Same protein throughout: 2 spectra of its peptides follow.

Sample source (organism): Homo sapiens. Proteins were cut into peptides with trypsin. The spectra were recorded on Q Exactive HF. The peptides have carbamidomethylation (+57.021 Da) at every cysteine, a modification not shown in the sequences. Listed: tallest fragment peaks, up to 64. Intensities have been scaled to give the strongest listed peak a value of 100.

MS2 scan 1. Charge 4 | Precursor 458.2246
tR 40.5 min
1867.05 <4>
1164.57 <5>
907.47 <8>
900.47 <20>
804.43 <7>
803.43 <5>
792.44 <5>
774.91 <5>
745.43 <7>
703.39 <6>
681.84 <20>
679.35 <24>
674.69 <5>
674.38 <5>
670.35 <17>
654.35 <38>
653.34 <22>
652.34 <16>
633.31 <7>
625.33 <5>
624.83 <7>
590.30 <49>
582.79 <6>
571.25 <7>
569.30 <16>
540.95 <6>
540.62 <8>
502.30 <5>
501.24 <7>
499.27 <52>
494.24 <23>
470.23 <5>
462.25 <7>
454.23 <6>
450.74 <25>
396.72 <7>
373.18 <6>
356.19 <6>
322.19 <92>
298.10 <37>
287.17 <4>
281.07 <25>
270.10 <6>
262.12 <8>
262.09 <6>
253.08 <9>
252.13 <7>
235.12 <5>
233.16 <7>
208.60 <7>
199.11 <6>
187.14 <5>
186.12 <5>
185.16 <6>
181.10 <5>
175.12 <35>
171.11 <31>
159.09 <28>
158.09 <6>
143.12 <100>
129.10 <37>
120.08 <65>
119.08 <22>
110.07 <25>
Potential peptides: {"AVCHPTAWDLGKGDFR": 0.99}
Ion assignments: 110.07 imm(H), 120.08 imm(F), 143.12 a2, 158.09 y1-NH3, 159.09 imm(W), 171.11 b2, 175.12 y1, 181.10 internal-PT-H2O, 186.12 internal-GK, 199.11 internal-PT, 235.12 internal-HP, 270.10 internal-CH-CO, 298.10 internal-CH, 322.19 y2, 396.72 y7(2+), 454.23 y8(2+), 494.24 y4, 571.25 internal-PTAWD, 582.79 y10(2+), 633.31 y11(2+), 679.35 y6, 681.84 y12(2+), 792.44 y7, 907.47 y8, 1164.57 y10

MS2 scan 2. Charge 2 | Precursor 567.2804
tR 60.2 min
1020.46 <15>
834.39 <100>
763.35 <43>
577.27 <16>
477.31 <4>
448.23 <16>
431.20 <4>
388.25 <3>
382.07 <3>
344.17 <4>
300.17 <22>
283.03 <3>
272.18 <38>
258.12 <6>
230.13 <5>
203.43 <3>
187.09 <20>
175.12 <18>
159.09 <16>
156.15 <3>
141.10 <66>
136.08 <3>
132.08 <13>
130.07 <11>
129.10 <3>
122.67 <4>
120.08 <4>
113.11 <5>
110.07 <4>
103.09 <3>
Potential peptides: {"LWAWESWR": 0.99}
Ion assignments: 159.09 imm(W), 175.12 y1, 230.13 internal-WA-CO, 258.12 internal-WA, 272.18 a2, 300.17 b2, 344.17 y2-NH3, 431.20 y3-NH3, 448.23 y3, 577.27 y4, 763.35 y5, 834.39 y6

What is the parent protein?
Angiotensin-converting enzyme 2 (ACE2, Q9BYF1).

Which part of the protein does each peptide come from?
LWAWESWR (162-169), AVCHPTAWDLGKGDFR (342-357).

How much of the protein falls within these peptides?
Sequence coverage is 3% (24 of 805 residues).